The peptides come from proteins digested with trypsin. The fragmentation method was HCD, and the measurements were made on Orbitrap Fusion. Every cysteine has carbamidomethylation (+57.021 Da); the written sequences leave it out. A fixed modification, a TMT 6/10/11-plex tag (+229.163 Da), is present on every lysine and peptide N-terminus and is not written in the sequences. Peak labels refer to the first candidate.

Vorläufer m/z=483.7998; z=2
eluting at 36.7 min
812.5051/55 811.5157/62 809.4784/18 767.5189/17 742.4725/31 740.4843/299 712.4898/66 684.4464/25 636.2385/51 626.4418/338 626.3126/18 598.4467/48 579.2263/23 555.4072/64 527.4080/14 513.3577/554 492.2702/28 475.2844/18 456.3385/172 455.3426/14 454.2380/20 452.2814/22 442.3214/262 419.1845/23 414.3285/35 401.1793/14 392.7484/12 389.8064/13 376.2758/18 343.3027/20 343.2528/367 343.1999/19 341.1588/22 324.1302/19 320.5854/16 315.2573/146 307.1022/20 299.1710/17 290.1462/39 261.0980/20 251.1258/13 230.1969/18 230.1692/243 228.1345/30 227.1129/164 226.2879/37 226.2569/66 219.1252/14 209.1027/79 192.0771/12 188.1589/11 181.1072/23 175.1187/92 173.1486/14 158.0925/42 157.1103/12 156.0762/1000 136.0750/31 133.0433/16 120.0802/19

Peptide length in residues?
It has 7 residues.

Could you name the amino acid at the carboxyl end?
Histidine [H].

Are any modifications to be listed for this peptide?
Modifications to report: none.

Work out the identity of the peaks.
156.0762 y1 +H | 227.1129 y2 +A | 341.1588 y3 +N | 454.2380 y4 +L | 343.2528 b1 +I | 442.3214 b2 +V | 513.3577 b3 +A | 626.4418 b4 +L | 740.4843 b5 +N | 811.5157 b6 +A | 209.1027 y2-H2O | 324.1302 y3-NH3 | 315.2573 a1 | 414.3285 a2 | 598.4467 a4 | 712.4898 a5 | 475.2844 prec-NH3²⁺ | 228.1345 int LN | 299.1710 int ALN | 230.1692 tag ion

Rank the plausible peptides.
IVALNAH
Confidence in the match: 98%

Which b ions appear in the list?
b1, b2, b3, b4, b5 and b6.